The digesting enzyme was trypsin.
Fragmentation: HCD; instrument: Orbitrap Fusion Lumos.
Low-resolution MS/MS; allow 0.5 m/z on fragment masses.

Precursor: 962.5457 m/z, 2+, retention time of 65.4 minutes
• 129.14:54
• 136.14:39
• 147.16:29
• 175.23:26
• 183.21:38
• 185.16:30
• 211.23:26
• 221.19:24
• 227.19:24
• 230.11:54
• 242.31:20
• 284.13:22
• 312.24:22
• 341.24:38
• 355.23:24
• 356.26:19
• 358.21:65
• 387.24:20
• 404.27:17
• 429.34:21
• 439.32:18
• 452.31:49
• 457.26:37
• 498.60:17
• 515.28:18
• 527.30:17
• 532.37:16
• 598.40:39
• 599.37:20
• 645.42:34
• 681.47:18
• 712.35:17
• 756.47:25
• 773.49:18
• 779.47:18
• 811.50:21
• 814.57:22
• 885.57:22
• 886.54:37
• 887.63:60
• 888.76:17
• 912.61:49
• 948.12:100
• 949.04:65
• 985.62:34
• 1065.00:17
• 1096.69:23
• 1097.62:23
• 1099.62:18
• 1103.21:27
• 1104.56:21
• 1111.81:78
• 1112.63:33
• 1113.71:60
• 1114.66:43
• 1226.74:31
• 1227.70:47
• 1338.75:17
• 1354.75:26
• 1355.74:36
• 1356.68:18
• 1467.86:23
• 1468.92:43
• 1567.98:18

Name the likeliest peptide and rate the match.
#1 TQQVLQLQVLQLQQEK - very strong, 99%

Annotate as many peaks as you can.
129.14 y1-H2O | 147.16 y1 | 230.11 b2 | 341.24 b3-NH3 | 358.21 b3 | 387.24 y3-NH3 | 404.27 y3 | 429.34 a4 | 439.32 b4-H2O | 457.26 b4 | 515.28 y4-NH3 | 532.37 y4 | 645.42 y5 | 681.47 b6-NH3 | 756.47 y6-NH3 | 773.49 y6 | 811.50 b7 | 886.54 y7 | 985.62 y8 | 1096.69 y9-NH3 | 1113.71 y9 | 1114.66 y9 13C | 1226.74 y10 | 1354.75 y11 | 1467.86 y12

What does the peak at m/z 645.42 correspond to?
The peak at m/z 645.42 is assigned to y5, which represents the last 5 residues (LQQEK), charge 1+.

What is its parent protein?
Leucine zipper putative tumor suppressor 1 (Lzts1, P60853), residues 325 to 340.